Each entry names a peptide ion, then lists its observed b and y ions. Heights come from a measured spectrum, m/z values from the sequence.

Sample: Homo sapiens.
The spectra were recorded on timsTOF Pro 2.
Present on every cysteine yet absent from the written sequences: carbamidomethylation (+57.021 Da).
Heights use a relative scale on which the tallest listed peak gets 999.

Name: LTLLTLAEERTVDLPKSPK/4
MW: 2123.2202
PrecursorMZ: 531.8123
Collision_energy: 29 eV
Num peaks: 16
244.1656 827 y2+
328.2231 522 b3+
331.1976 794 y3+
459.2926 760 y4+
556.3453 994 y5+
570.8404 494 y10++
669.4294 694 y6+
699.8830 649 y12++
735.4016 305 y13++
784.4564 350 y7+
791.9436 943 y14++
833.4747 599 b15++
842.4674 999 y15++
883.5247 444 y8+
899.0095 749 y16++
1241.7100 67 b11+

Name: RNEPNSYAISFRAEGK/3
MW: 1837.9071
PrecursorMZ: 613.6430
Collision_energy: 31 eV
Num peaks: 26
349.6645 706 b6++
397.7114 626 y7++
400.1939 519 b3+
431.1961 440 b7++
454.2534 462 y8++
466.7147 400 b8++
489.7720 693 y9++
497.2467 191 b4+
523.2567 493 b9++
560.3151 395 y5+
611.2896 897 b5+
614.8196 480 y11++
698.3217 999 b6+
707.3835 826 y6+
720.3675 653 y13++
753.8760 528 b13++
794.4155 679 y7+
818.3973 750 b14++
841.9103 360 y15++
846.9081 417 b15++
861.3849 471 b7+
907.4996 213 y8+
932.4221 915 b8+
978.5367 218 y9+
1045.5061 146 b9+
1141.6000 271 y10+

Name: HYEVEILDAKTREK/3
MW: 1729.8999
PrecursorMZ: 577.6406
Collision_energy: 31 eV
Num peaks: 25
276.1554 278 y2+
301.1295 522 b2+
331.2032 539 y5++
366.7218 580 y6++
424.2352 332 y7++
430.1721 444 b3+
480.7773 435 y8++
529.2405 535 b4+
533.3042 929 y4+
601.8406 746 y10++
651.3748 663 y11++
658.2831 593 b5+
661.3992 477 y5+
715.8961 245 y12++
728.3832 493 b12++
732.4363 539 y6+
771.3672 651 b6+
797.4278 999 y13++
847.4632 410 y7+
884.4512 257 b7+
960.5472 307 y8+
999.4782 435 b8+
1070.5153 87 b9+
1073.6313 274 y9+
1301.7423 54 y11+

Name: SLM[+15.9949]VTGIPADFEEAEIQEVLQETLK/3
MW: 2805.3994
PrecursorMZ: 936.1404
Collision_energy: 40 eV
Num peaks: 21
348.1588 588 b3+
361.2445 422 y3+
490.2871 577 y4+
548.2748 405 b5+
600.8453 572 y10++
605.2963 311 b6+
718.3804 999 b7+
731.4298 344 y6+
765.4065 372 y13++
830.4982 255 y7+
959.5408 172 y8+
1001.4972 494 b10+
1045.0204 316 y18++
1087.5994 383 y9+
1180.5970 255 y21++
1200.6835 366 y10+
1277.6083 244 b12+
1329.7261 416 y11+
1400.7632 300 y12+
1477.6879 300 b14+
1658.8483 560 y14+

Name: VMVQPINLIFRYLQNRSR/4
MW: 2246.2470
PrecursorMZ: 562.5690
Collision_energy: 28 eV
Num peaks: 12
231.1162 928 b2+
330.1846 799 b3+
458.2432 297 b4+
532.2950 496 y4+
660.3536 367 y5+
790.4444 644 y12++
846.9865 567 y13++
895.5070 445 b8+
895.5128 825 y14++
959.5421 999 y15++
1008.5911 380 b9+
1009.0764 973 y16++

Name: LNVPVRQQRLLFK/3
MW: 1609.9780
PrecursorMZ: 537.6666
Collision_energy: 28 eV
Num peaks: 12
228.1343 149 b2+
327.2027 160 b3+
520.3494 136 y4+
544.8380 176 y8++
594.3722 196 y9++
642.8986 999 y10++
659.4093 161 b11++
692.4328 329 y11++
732.9435 97 b12++
749.4543 600 y12++
807.4835 137 b7+
932.5676 125 y7+

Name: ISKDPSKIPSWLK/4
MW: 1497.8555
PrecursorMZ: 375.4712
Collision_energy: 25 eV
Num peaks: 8
378.7162 999 b7++
446.2762 641 y3+
533.3082 843 y4+
541.2980 816 b5+
620.3402 770 b11++
630.3610 733 y5+
743.4450 513 y6+
1053.5939 431 b10+

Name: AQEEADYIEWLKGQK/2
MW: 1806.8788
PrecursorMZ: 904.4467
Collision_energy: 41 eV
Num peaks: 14
332.1928 666 y3+
460.2878 504 y4+
529.2253 794 b5+
573.3719 845 y5+
644.2522 751 b6+
759.4512 512 y6+
888.4938 85 y7+
1001.5778 819 y8+
1049.4421 478 b9+
1164.6411 282 y9+
1279.6681 77 y10+
1348.6056 598 b11+
1350.7052 999 y11+
1479.7478 367 y12+